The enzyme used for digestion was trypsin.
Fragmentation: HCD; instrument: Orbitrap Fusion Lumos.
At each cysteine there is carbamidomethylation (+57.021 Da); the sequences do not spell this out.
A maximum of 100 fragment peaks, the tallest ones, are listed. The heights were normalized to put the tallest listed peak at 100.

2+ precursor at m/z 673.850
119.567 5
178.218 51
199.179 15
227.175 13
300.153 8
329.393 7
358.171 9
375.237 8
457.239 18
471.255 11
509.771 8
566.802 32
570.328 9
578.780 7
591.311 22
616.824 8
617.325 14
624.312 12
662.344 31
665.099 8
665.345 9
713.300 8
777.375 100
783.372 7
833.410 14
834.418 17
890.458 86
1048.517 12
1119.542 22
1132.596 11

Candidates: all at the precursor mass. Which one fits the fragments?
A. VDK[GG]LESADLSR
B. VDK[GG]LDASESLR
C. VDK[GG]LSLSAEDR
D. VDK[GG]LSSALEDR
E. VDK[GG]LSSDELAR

B - VDK[GG]LDASESLR.

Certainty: 99%
Annotated peaks: 375.237 y3; 591.311 y5; 662.344 y6; 777.375 y7; 890.458 y8; 1132.596 y9; 566.802 y9^2; 624.312 y10^2; 457.239 b3; 570.328 b4; 665.345 p-NH3^2; 300.153 internal LDA; 358.171 internal DK[GG]; 471.255 internal DK[GG]L